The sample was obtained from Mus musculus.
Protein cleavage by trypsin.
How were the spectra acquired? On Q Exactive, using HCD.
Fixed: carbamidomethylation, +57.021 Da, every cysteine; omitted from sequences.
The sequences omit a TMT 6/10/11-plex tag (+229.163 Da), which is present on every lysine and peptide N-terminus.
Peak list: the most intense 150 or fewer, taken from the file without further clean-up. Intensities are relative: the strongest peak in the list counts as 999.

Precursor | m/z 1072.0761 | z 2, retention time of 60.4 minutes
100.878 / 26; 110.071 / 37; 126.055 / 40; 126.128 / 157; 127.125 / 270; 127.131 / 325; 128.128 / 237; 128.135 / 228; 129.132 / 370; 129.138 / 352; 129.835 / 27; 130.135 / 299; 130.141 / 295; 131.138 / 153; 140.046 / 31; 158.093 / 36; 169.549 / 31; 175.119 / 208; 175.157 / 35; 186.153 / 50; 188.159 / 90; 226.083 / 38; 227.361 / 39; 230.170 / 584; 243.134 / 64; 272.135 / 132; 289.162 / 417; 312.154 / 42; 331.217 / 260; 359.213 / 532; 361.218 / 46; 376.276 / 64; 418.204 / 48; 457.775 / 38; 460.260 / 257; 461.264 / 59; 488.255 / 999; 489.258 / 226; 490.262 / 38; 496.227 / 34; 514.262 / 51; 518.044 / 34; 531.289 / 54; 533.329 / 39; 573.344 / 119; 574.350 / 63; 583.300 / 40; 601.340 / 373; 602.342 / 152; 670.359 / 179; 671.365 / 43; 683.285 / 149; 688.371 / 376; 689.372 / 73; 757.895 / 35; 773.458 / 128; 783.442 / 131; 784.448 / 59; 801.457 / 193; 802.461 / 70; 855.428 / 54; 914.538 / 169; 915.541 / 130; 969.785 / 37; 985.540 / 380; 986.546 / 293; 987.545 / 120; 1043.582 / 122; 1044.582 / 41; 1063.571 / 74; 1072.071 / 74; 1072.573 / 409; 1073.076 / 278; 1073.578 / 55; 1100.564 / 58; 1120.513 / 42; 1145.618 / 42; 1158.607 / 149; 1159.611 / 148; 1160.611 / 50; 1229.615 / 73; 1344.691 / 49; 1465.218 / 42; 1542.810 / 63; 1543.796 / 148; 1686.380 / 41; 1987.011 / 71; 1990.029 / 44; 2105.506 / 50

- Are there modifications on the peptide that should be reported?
  None to report.

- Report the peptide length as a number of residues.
  Length: 16 residues.

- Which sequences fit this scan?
  EEISLLEDLNQVIENR
Probability correct: 99%

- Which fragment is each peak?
  126.128 = reporter; 127.125 = reporter; 127.131 = reporter; 128.128 = reporter; 128.135 = reporter; 129.132 = reporter; 129.138 = reporter; 130.135 = reporter; 130.141 = reporter; 131.138 = reporter; 158.093 = y1-NH3; 175.119 = y1; 230.170 = intact tag; 243.134 = int EI; 272.135 = y2-NH3; 289.162 = y2; 331.217 = a1; 359.213 = b1; 418.204 = y3; 460.260 = a2; 461.264 = a2 isotope; 488.255 = b2; 489.258 = b2 isotope; 490.262 = b2 2nd isotope; 514.262 = y4-NH3; 531.289 = y4; 573.344 = a3; 574.350 = a3 isotope; 601.340 = b3; 602.342 = b3 isotope; 670.359 = b4-H2O; 671.365 = b4-H2O isotope; 688.371 = b4; 689.372 = b4 isotope; 773.458 = a5; 783.442 = b5-H2O; 784.448 = b5-H2O isotope; 801.457 = b5; 802.461 = b5 isotope; 855.428 = y7-NH3; 914.538 = b6; 915.541 = b6 isotope; 985.540 = y8; 986.546 = y8 isotope; 987.545 = y8 2nd isotope; 1043.582 = b7; 1044.582 = b7 isotope; 1063.571 = p-NH3^2; 1072.071 = p^2; 1100.564 = y9; 1158.607 = b8; 1159.611 = b8 isotope; 1160.611 = b8 2nd isotope; 1229.615 = y10; 1542.810 = y13